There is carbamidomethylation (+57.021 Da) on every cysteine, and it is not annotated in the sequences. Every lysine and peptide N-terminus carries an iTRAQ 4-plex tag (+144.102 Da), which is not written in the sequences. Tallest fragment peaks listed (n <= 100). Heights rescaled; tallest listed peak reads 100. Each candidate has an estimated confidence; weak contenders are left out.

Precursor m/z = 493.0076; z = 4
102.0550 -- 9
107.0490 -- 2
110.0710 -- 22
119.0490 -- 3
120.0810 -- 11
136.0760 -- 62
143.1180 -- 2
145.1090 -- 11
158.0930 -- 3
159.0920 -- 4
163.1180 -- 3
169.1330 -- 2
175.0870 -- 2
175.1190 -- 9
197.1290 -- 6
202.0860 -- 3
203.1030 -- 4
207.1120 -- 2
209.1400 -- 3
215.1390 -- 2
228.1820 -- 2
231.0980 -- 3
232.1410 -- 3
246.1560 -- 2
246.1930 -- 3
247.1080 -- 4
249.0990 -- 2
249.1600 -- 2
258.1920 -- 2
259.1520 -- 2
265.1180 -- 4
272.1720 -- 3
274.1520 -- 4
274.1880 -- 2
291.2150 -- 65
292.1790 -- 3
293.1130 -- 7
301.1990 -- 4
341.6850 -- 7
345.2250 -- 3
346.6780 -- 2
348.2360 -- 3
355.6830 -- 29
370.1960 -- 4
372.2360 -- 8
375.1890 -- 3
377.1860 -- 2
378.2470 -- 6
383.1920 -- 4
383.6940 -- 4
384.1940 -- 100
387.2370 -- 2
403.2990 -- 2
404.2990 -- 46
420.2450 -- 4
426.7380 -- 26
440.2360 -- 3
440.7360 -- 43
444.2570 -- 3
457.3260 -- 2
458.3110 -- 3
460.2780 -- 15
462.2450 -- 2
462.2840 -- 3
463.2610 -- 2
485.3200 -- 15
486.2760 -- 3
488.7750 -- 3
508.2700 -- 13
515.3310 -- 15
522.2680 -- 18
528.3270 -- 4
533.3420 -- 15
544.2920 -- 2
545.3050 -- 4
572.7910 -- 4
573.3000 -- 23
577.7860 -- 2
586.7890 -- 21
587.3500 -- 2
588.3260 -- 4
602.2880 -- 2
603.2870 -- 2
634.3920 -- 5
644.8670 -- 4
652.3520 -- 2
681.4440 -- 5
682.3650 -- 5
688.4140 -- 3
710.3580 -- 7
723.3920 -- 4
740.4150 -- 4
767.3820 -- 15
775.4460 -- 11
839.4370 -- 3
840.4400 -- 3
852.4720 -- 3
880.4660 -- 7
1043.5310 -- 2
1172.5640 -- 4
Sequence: ELGEHGLYEYTELK
Confidence: 0.99
Mods: only the fixed ones | Chemical formula: C84[13C]6H137N19[15N]2O28 | Monoisotopic mass: 1968.0084 Da | Matched intensity: 68% | Bonds covered: 13 of 13 | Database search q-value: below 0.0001 | Observed mass: 1968.001 Da | Residues the ladder does not order: none
Labelled peaks: 102.0550 Imm-E, 110.0710 Imm-H, 136.0760 Imm-Y, 145.1090 whole tag, 203.1030 TE-CO internal, 231.0980 TE internal, 246.1560 a1, 247.1080 YT-H2O internal, 265.1180 YT internal, 274.1520 b1, 274.1880 y1-NH3, 291.2150 y1, 293.1130 YE internal, 346.6780 b5-H2O++, 355.6830 b5++, 375.1890 b6-H2O++, 384.1940 b6++, 387.2370 b2, 404.2990 y2, 440.7360 b7++, 444.2570 b3, 515.3310 y3-H2O, 522.2680 b8++, 533.3420 y3, 545.3050 a4, 573.3000 b4, 577.7860 b9-H2O++, 586.7890 b9++, 634.3920 y4, 682.3650 a5, 710.3580 b5, 767.3820 b6, 839.4370 y13-H2O++, 852.4720 a7, 880.4660 b7, 1043.5310 b8, 1172.5640 b9

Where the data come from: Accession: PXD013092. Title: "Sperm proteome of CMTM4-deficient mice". Organism: Mus musculus. Conditions of this sample: material: sperm; itraq mix: Cmtm4 knockout and wild type. The digest was prepared with trypsin. Spectra were acquired on Q Exactive.